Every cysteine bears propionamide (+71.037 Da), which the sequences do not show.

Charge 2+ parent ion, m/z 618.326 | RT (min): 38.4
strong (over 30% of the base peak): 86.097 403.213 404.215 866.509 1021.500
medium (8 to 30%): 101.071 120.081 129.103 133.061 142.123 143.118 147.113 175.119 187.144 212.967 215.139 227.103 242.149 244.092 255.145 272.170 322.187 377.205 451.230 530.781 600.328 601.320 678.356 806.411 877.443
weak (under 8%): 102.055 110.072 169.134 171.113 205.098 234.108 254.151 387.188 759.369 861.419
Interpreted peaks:
mz,ion
86.097,imm L/I
1021.500,y9+
175.119,y1+
187.144,a2+
215.139,b2+
806.411,y6+
451.230,y3+
322.187,y2+
678.356,y5+
877.443,y7+
101.071,imm Q
120.081,imm F
102.055,imm E
254.151,b3-H2O+
Top candidate: LTGSAQNIEFR (near certain, 99%)
Modified residues: none; Formula: C53H86N16O18; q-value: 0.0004; Protein match: Cubilin (CUBN, F1MKV7); Organism: Bos taurus; Measured neutral mass: 1234.637 Da

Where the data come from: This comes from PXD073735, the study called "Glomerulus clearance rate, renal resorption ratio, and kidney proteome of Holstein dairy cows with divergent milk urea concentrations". Sampled organism(s): Bos taurus. Experimental condition: strain: German Holstein; material: kidney cortex and medulla; medium: total mixed ration, 15% crude protein. Digestion of the proteins employed trypsin. Spectrometer: Q Exactive HF.